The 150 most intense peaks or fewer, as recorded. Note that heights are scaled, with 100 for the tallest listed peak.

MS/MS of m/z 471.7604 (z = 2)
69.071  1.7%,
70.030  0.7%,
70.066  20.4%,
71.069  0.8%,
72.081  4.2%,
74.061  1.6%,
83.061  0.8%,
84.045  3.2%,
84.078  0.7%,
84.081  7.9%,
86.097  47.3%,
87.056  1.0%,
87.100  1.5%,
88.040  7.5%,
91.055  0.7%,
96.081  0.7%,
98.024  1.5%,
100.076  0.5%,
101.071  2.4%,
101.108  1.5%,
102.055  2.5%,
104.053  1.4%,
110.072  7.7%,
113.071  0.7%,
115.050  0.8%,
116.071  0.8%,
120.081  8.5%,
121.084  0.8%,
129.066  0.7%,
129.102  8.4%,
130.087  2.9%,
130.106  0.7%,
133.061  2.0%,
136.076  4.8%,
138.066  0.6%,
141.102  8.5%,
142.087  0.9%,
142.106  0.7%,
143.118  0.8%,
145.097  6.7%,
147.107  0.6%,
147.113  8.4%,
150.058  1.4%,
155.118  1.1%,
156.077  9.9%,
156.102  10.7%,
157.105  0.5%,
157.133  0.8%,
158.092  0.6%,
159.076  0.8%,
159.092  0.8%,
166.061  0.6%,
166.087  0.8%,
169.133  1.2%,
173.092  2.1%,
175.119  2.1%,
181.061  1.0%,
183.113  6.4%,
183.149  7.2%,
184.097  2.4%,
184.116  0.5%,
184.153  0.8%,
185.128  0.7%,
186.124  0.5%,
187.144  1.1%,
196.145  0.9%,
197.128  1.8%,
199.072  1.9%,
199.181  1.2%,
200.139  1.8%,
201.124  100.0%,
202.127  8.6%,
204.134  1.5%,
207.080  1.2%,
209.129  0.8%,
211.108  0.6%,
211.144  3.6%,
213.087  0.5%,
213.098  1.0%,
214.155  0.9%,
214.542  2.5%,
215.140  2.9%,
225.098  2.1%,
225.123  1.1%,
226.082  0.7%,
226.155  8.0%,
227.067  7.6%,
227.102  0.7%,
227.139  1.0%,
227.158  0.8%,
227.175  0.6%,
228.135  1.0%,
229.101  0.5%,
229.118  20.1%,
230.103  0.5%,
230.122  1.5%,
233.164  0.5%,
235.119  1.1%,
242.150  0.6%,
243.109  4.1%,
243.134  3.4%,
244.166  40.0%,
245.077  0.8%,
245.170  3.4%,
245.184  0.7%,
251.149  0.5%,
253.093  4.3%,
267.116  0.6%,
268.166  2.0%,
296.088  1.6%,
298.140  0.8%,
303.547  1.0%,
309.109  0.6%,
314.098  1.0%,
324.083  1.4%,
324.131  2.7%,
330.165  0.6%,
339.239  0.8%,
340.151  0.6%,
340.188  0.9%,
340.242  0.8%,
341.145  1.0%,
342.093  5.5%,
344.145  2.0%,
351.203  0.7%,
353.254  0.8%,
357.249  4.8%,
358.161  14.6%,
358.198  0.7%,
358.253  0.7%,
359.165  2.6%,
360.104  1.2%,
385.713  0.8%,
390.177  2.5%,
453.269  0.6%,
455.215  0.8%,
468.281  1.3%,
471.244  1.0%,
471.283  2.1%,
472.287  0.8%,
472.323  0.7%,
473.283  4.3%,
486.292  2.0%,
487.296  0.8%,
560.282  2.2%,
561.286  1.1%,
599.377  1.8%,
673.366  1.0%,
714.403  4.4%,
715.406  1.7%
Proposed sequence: DIDIELPK, probability 0.99
Modifications: none
Matched intensity: 65%
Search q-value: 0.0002
Protein match: UvrABC system protein A (uvrA, P63382)
Location: 18-25
Protein's organism: Staphylococcus aureus
Residues the ladder does not order: D1-I2
Assignments:
| m/z | ion |
|---|---|
| 70.07 | immonium P |
| 71.07 | immonium P+i |
| 84.05 | immonium E-H2O |
| 84.08 | immonium K-NH3 |
| 86.10 | immonium L/I |
| 87.10 | immonium L/I+i |
| 88.04 | a1 |
| 101.11 | immonium K |
| 102.06 | immonium E |
| 129.10 | y1-H2O |
| 130.09 | y1-NH3 |
| 130.11 | y1-H2O+i |
| 147.11 | y1 |
| 183.15 | internal-LP-CO |
| 184.15 | internal-LP-CO+i |
| 201.12 | a2 |
| 202.13 | a2+i |
| 211.11 | b2-H2O |
| 211.14 | internal-LP |
| 215.14 | internal-IE-CO |
| 225.12 | internal-IE-H2O |
| 226.16 | y2-H2O |
| 227.14 | y2-NH3 |
| 229.12 | b2 |
| 230.12 | b2+i |
| 243.13 | internal-IE |
| 244.17 | y2 |
| 245.17 | y2+i |
| 339.24 | y3-H2O |
| 340.15 | internal-DIE-H2O |
| 340.19 | internal-ELP |
| 344.15 | b3 |
| 357.25 | y3 |
| 358.16 | internal-DIE |
| 358.25 | y3+i |
| 359.17 | internal-DIE+i |
| 453.27 | internal-IELP |
| 468.28 | y4-H2O |
| 471.24 | internal-IDIE |
| 486.29 | y4 |
| 487.30 | y4+i |
| 599.38 | y5 |
| 714.40 | y6 |
| 715.41 | y6+i |

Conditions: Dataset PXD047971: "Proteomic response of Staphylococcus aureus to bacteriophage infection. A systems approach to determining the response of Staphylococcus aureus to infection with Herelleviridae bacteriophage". Source organism: Staphylococcus aureus. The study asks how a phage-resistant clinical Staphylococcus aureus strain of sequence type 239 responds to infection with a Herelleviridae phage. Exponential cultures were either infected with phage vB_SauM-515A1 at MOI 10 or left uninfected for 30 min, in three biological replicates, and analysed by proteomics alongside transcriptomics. Experimental condition: strain: SA191REV (sequence type 239); material: cells; medium: LB. The digest was prepared with trypsin. Spectra from Q Exactive HF.